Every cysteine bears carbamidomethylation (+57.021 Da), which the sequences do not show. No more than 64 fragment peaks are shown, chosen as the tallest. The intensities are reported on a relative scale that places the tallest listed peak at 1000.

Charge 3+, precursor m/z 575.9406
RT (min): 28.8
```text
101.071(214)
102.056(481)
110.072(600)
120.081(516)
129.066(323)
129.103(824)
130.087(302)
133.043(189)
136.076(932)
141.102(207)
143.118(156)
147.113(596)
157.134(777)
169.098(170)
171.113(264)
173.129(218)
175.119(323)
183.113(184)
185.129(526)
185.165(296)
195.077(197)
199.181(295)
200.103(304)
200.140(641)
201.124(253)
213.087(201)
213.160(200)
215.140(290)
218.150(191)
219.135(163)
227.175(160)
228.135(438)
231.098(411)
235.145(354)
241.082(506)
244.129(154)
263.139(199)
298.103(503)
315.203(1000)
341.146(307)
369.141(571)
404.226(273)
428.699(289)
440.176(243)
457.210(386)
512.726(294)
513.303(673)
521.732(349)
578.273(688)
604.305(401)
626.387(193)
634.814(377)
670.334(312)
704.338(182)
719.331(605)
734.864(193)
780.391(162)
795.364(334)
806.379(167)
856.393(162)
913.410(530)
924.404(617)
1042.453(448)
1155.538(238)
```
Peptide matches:
1) EEGAALLEGHDAEAGTR - firm, 99%
Formula: C70H112N22O29; Precursor mass error: +2.0 ppm; Explained intensity: 39%; Bonds covered: 10 of 16; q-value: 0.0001; Neutral mass: 1724.800 Da; Specificity: one end was not made by the enzyme; Order not shown by the fragments: E1-A4, A12-E13, A14-T16
Fragment ions: 102.056 -> a1, 110.072 -> H immonium, 175.119 -> y1, 200.103 -> internal-GAA, 231.098 -> a2, 241.082 -> b2-H2O, 298.103 -> b3-H2O, 369.141 -> b4-H2O, 404.226 -> y4, 428.699 -> y8++, 440.176 -> b5-H2O, 457.210 -> y9++, 512.726 -> y10-H2O++, 521.732 -> y10++, 578.273 -> y11++, 604.305 -> y6, 634.814 -> y12++, 670.334 -> y13++, 719.331 -> y7, 856.393 -> y8, 913.410 -> y9, 1042.453 -> y10, 1155.538 -> y11

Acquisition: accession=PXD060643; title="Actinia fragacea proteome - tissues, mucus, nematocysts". The specimen is from Actinia fragacea. The proteins had been digested by trypsin. The mass spectrometer used was Q Exactive HF, with HCD as the fragmentation method.